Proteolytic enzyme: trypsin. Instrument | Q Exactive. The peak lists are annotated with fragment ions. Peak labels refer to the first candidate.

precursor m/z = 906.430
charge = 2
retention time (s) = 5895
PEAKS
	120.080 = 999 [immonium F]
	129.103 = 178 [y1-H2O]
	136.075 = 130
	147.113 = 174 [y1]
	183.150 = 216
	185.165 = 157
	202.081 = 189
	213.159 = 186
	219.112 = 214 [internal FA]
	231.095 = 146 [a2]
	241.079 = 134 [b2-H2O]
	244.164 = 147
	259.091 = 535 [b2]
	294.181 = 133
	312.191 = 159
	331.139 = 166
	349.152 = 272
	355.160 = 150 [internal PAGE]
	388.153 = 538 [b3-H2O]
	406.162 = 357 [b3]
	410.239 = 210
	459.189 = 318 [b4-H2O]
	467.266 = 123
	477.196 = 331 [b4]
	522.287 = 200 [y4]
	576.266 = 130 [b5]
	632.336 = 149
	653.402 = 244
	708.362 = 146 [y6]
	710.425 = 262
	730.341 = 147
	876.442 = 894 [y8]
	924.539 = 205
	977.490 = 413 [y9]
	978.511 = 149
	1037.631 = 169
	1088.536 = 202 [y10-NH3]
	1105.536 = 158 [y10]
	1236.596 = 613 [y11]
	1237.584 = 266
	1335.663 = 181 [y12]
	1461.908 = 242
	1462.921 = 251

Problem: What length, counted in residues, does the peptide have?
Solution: Its length is 16 residues.

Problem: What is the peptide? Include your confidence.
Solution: EEFAVMQTPAGELFDK (98%)